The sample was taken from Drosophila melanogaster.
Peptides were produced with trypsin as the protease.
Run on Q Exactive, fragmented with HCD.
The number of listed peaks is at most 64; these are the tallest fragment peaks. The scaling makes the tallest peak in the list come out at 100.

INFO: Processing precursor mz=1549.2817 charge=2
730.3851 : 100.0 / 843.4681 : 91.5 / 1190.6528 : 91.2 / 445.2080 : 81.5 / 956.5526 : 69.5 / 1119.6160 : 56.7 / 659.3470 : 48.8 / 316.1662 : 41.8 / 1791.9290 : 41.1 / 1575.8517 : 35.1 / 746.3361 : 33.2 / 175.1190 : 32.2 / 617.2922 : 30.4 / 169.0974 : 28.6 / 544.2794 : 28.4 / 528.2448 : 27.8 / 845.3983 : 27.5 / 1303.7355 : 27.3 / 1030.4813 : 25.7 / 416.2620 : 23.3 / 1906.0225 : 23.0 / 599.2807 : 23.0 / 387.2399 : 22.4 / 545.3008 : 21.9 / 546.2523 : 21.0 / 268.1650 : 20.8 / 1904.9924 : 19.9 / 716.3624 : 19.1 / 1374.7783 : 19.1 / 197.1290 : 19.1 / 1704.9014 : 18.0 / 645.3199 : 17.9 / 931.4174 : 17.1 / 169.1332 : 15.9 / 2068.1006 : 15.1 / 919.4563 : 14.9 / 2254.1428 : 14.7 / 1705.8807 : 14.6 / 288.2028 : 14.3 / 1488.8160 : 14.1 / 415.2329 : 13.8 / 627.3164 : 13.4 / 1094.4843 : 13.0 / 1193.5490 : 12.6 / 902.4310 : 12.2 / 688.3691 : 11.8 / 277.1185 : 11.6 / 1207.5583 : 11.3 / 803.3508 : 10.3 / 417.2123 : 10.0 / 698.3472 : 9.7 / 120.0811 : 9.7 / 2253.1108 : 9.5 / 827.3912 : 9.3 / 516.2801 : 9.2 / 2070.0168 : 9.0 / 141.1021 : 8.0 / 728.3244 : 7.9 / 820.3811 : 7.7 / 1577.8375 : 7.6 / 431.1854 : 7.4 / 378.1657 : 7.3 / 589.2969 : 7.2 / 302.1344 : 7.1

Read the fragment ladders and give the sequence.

The uncharged mass of the precursor at m/z 1549.2817 (2+) is 3096.549 Da.

From a start of water plus a proton (19.018), the y ions read from the C-terminal end:
y1 175.1190: +156.1012 = R
y2 288.2028: +113.0838 = L/I
y3 416.2620: +128.0592 = Q
y4 545.3008: +129.0388 = E
y5 659.3470: +114.0462 = N
y6 730.3851: +71.0381 = A
y7 843.4681: +113.0830 = L/I
y8 956.5526: +113.0845 = L/I
y9 1119.6160: +163.0634 = Y
y10 1190.6528: +71.0368 = A
y11 1303.7355: +113.0827 = L/I
y12 1374.7783: +71.0428 = A
y13 1488.8160: +114.0377 = N
y14 1575.8517: +87.0357 = S
y15 1704.9014: +129.0497 = E
y16 1791.9290: +87.0276 = S
From: last y ion; to: whole peptide (MH+); difference: 1305.63 = residues left unassigned

Here is the b series, read from the N-terminus and starting from a proton (1.007):
b2 197.1290: +196.1217 = perhaps P + V (order unknown)
b3 268.1650: +71.0360 = A
b4 415.2329: +147.0679 = F
b5 544.2794: +129.0465 = E
b6 645.3199: +101.0405 = T
b7 716.3624: +71.0425 = A
b8 845.3983: +129.0359 = E
b9 902.4310: +57.0327 = G
b10 1030.4813: +128.0503 = Q
b11 1193.5490: +163.0677 = Y

From b 1193.5490, y 1791.9290 and the neutral mass: 113.09 = L/I

Together the steps give <gap 196.1217>AFETAEGQYLSESNALAYLLANEQLR, with each open stretch written as its mass. Read L as L or I.

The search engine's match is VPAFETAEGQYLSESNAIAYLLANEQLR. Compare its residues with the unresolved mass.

Gap 196.1217 -> VP (196.121)
Whole peptide: calculated 3096.540 Da, measured 3096.549.

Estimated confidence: secure, 99%
Fragment matches: 120.0811 -> imm F | 141.1021 -> int(PA-CO) | 169.0974 -> int(PA) | 169.1332 -> a(2) | 175.1190 -> y(1) | 197.1290 -> b(2) | 268.1650 -> b(3) | 277.1185 -> int(FE) | 288.2028 -> y(2) | 302.1344 -> int(ETA) | 316.1662 -> int(PAF) | 378.1657 -> int(FET) | 387.2399 -> a(4) | 415.2329 -> b(4) | 416.2620 -> y(3) | 445.2080 -> int(PAFE) | 516.2801 -> a(5) | 544.2794 -> b(5) | 545.3008 -> y(4) | 546.2523 -> int(PAFET) | 617.2922 -> int(PAFETA) | 627.3164 -> b(6)-H2O | 645.3199 -> b(6) | 659.3470 -> y(5) | 688.3691 -> a(7) | 698.3472 -> b(7)-H2O | 716.3624 -> b(7) | 730.3851 -> y(6) | 827.3912 -> b(8)-H2O | 843.4681 -> y(7) | 845.3983 -> b(8) | 902.4310 -> b(9) | 956.5526 -> y(8) | 1030.4813 -> b(10) | 1119.6160 -> y(9) | 1190.6528 -> y(10) | 1193.5490 -> b(11) | 1303.7355 -> y(11) | 1374.7783 -> y(12) | 1488.8160 -> y(13) | 1575.8517 -> y(14) | 1704.9014 -> y(15) | 1791.9290 -> y(16) | 1904.9924 -> y(17) | 2068.1006 -> y(18)